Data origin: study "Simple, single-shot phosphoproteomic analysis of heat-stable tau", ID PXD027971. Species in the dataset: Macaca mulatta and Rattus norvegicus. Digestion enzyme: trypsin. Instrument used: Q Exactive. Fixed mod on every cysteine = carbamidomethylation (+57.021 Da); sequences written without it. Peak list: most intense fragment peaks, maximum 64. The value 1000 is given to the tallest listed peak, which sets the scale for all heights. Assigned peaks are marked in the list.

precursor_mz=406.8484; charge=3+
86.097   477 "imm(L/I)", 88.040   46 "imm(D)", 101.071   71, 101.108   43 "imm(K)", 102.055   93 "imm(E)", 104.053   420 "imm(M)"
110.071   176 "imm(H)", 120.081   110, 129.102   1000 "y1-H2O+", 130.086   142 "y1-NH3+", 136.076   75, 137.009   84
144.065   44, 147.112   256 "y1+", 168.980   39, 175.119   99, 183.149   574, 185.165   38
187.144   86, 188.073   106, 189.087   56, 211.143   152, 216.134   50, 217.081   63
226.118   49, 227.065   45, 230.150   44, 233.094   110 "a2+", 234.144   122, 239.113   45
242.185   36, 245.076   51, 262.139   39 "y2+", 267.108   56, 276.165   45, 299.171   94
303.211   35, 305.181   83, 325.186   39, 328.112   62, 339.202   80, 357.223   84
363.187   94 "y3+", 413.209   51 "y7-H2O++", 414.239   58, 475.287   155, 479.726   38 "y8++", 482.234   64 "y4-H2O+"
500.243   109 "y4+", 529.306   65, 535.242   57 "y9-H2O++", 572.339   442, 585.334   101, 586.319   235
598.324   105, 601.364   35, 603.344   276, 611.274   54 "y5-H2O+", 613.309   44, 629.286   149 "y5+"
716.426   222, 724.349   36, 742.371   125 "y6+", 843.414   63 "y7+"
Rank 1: MEDTLEHTDK
Reliability: secure
Formula: C49H79N13O21S
Calculated mass: 1217.5234 Da
Precursor mass error: -0.0 ppm
Cleavages seen: 8 of 9
Neutral mass: 1217.523 Da
Residues whose order the peaks leave open: M1-E2